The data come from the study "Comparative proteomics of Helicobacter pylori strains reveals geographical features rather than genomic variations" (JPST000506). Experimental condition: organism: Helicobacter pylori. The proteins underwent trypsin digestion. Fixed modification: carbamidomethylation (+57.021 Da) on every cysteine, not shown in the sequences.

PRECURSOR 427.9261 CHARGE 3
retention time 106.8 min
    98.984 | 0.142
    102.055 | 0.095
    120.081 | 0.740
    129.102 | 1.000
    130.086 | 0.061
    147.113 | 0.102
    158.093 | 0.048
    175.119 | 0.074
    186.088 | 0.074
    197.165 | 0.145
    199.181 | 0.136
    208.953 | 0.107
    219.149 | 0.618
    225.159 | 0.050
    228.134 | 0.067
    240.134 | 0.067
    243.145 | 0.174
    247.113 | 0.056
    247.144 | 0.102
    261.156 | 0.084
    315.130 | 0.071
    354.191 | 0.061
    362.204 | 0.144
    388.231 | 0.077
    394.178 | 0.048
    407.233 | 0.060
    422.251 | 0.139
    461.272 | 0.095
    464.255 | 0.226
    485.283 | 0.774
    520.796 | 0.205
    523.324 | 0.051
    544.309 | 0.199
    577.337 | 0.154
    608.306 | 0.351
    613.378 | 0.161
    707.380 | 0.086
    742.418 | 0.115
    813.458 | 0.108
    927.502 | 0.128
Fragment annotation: 175.119 = y1 | 388.231 = y3 | 485.283 = y4 | 243.145 = y4(2+) | 613.378 = y5 | 742.418 = y6 | 813.458 = y7 | 407.233 = y7(2+) | 927.502 = y8 | 464.255 = y8(2+) | 520.796 = y9(2+) | 577.337 = y10(2+) | 158.093 = y1-NH3 | 225.159 = b2-NH3 | 523.324 = b5-NH3 | 422.251 = precursor-NH3(3+) | 315.130 = NAE internal | 102.055 = imm(E)
Sequence: KLINAEKPNVR (0.99)
Chemical formula: C56H100N18O16
Calculated mass: 1280.7565 Da
Precursor error: +0.0 ppm
Backbone bonds with an ion: 9 of 10
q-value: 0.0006
From protein: ATP-dependent zinc metalloprotease FtsH (ftsH, P71408)
Location: 158-168
Species: Helicobacter pylori
Observed mass: 1280.756 Da